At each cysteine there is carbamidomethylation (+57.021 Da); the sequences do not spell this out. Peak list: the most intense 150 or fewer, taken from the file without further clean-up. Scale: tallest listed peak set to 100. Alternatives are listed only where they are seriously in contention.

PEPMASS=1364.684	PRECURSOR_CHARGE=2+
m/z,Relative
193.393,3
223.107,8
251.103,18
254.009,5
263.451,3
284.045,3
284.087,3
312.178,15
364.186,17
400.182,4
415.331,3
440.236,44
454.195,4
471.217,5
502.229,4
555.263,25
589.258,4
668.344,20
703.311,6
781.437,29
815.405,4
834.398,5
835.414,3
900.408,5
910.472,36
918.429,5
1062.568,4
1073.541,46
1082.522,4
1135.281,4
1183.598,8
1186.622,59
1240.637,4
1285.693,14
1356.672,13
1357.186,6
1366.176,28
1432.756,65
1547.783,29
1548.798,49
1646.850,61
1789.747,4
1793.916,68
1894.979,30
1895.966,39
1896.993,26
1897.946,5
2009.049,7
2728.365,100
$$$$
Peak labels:
- y_2 +HR, 312.18
- y_3 +Q, 440.24
- y_4 +D, 555.26
- y_5 +L, 668.34
- y_6 +L, 781.44
- y_7 +E, 910.47
- y_8 +Y, 1073.54
- y_9 +L, 1186.62
- y_10 +V, 1285.69
- y_11 +F, 1432.76
- y_12 +D, 1547.78
- y_13 +V, 1646.85
- y_14 +F, 1793.92
- y_15 +T, 1894.98
- b_2 +SY, 251.10
- b_3 +L, 364.19
- b_8, 834.40
- b_10 +TF, 1082.52
- b_6-H2O, 589.26
- b_7-H2O, 703.31
- b_9-NH3, 918.43
- a_2, 223.11
- parent, 2728.37
- internal GDNL, 400.18
- y_12+i, 1548.80
Suggested sequence: SYLAGDNLTFVDFVLYELLDQHR
Probability correct: 99%
Modifications: none; Calculated mass: 2727.3544 Da; Bonds covered: 16 of 22; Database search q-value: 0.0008; Source protein: glutathione transferase (NEMVEDRAFT_v1g184426, A7S183); Position in protein: 145-167; Taxon: Nematostella vectensis; Precursor neutral mass: 2727.353 Da

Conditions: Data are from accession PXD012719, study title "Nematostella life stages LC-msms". The analysed material came from Nematostella vectensis. The proteins underwent trypsin digestion. Note that the instrument was Q Exactive. Note that fragments of known charge are reported as if singly charged.